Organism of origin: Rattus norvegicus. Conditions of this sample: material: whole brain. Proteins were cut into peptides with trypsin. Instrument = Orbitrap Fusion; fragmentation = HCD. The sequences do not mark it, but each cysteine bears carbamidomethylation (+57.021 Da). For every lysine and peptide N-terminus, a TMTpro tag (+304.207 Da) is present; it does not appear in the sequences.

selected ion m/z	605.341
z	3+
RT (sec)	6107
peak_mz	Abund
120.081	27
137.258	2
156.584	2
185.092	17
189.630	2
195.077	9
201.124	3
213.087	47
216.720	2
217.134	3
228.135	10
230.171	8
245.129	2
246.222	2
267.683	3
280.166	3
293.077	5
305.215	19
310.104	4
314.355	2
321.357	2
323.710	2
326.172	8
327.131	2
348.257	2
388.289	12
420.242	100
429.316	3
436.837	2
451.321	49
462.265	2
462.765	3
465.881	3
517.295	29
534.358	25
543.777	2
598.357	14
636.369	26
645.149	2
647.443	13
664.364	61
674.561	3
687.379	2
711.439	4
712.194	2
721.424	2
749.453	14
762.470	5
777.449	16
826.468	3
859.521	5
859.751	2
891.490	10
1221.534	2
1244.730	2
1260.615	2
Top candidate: DPFLNPDLM[+15.9949]K
Assignment confidence: 99%
Modified residues: oxidation on M9
Share of listed intensity explained: 84%
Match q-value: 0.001
Protein match: G protein subunit gamma 13 (Gng13, G3V8Y0)
Taxon: Rattus norvegicus
Observed mass: 1813.001 Da
Residues whose order the peaks leave open: none
Annotation:
| m/z | ion |
|---|---|
| 451.32 | y1+ |
| 598.36 | y2+ |
| 711.44 | y3+ |
| 826.47 | y4+ |
| 462.27 | y5++ |
| 420.24 | b1+ |
| 517.30 | b2+ |
| 664.36 | b3+ |
| 777.45 | b4+ |
| 891.49 | b5+ |
| 534.36 | y2-CH4SO+ |
| 647.44 | y3-CH4SO+ |
| 762.47 | y4-CH4SO+ |
| 859.52 | y5-CH4SO+ |
| 636.37 | a3+ |
| 749.45 | a4+ |
| 185.09 | internal-PD-CO |
| 213.09 | internal-PD |
| 217.13 | internal-PF-CO |
| 228.14 | internal-LN |
| 245.13 | internal-PF |
| 326.17 | internal-PDL |
| 327.13 | internal-NPD |
| 120.08 | immonium F |
| 305.22 | tag ion |